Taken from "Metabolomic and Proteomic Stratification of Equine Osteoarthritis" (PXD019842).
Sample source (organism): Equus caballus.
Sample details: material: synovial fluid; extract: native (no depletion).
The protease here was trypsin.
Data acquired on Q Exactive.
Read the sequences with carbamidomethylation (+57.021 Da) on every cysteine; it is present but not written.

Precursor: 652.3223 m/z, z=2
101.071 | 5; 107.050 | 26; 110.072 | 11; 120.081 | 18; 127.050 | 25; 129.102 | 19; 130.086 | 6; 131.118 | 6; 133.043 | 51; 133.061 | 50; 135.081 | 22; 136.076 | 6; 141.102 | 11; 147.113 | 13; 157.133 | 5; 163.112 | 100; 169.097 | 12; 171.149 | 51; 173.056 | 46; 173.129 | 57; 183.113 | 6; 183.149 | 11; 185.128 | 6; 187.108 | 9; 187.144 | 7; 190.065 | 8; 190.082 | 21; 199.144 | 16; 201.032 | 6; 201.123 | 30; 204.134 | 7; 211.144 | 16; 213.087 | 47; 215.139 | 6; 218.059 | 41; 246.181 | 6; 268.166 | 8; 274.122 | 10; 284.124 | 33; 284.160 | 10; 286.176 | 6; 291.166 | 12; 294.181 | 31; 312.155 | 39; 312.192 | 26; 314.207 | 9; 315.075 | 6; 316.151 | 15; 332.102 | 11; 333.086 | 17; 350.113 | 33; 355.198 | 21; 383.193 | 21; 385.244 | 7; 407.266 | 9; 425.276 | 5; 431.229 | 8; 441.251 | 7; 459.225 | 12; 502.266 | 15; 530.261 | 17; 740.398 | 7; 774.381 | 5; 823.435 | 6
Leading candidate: APDVFPLTICGN [very strong, 99%]
Chemical formula: C58H90N14O18S
Intensity explained: 43%
Bonds covered: 8 of 11
Source protein: Immunoglobulin heavy constant mu (IGHM, H9GZQ9)
Species: Equus caballus
Peptide ends: one end was not made by the enzyme
Residues the ladder does not order: A1-P2, P6-L7, T8-I9
Fragment annotation: immonium C(cam) at 133.043 | y1+ at 133.061 | y2-NH3+ at 173.056 | PDV internal at 312.155 | b3+ at 284.124 | y3+ at 350.113 | PLT-H2O internal at 294.181 | PLT internal at 312.192 | b4+ at 383.193 | a4+ at 355.198 | y2+ at 190.082 | immonium F at 120.081 | y3-NH3+ at 333.086 | b5+ at 530.261 | a5+ at 502.266 | b2+ at 169.097 | PDVF internal at 459.225 | y3-H2O+ at 332.102 | a2+ at 141.102 | b7+ at 740.398 | b8-H2O+ at 823.435 | y7+ at 774.381 | PLTI internal at 425.276